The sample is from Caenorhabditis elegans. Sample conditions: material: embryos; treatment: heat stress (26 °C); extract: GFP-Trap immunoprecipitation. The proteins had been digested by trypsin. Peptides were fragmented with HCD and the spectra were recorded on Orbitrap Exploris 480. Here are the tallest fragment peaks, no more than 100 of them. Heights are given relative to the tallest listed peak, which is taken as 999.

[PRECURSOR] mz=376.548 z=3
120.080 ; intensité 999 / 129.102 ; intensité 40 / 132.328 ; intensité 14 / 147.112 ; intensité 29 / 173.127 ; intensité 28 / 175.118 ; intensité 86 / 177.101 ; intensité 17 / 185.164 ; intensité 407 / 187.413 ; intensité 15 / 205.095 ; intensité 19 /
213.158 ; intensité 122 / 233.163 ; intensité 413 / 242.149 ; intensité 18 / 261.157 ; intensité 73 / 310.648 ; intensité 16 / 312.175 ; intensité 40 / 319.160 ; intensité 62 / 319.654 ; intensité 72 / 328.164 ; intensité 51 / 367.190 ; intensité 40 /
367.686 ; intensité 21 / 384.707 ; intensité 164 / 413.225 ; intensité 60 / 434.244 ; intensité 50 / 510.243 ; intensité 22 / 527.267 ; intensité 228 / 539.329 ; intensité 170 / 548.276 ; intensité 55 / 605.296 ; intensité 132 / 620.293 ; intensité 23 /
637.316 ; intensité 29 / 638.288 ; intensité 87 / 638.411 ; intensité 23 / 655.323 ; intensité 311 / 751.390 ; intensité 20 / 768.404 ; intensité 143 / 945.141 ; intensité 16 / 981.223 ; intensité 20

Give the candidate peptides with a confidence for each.
FIVLQNTHR
How sure: 99%
Other candidates: none close

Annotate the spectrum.
120.080 F immonium, 175.118 y1, 185.164 IV-CO internal, 213.158 IV internal, 233.163 a2, 242.149 LQ internal, 261.157 b2, 312.175 y2, 319.160 y5-H2O^2, 319.654 y5-NH3^2, 328.164 y5^2, 384.707 y6^2, 413.225 y3, 434.244 y7^2, 510.243 y4-NH3, 527.267 y4, 637.316 y5-H2O, 638.288 y5-NH3, 655.323 y5, 751.390 y6-NH3, 768.404 y6

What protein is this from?
Intermediate filament protein ifa-1 (ifa-1, P90901), residues 478 to 486.